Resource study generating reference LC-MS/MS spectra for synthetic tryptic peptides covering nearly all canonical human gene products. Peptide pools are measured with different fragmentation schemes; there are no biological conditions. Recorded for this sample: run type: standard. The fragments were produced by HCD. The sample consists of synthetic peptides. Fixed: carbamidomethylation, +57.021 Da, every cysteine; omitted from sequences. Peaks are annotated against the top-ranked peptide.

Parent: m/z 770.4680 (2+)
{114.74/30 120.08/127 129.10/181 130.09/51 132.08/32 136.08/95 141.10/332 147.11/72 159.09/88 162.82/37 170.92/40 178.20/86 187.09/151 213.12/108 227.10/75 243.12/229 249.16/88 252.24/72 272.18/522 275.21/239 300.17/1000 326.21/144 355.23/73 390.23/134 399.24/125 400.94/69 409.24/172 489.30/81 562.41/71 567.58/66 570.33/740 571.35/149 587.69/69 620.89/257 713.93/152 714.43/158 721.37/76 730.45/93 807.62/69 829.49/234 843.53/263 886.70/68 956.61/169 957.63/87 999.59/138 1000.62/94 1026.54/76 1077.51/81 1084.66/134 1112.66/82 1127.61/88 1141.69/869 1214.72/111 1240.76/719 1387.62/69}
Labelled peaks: b(2) at 300.17 | y(10) at 1141.69 | y(11) at 1240.76 | a(2) at 272.18 | y(7) at 843.53 | y(11)++ at 620.89 | y(2) at 275.21 | y(1)-H2O at 129.10 | y(8) at 956.61 | y(12)++ iso1 at 714.43 | y(12)++ at 713.93 | y(10)++ at 571.35 | y(3) at 390.23 | y(9) at 1084.66 | b(3) at 399.24 | y(6) at 730.45 | imm. W at 159.09 | y(4) at 489.30 | internal QLL at 355.23 | y(1) at 147.11 | y(1)-NH3 at 130.09
Potential peptides:
1. LWVGQLLQLVDKK (0.99)
Explained intensity: 57% | Bonds covered: 11 of 12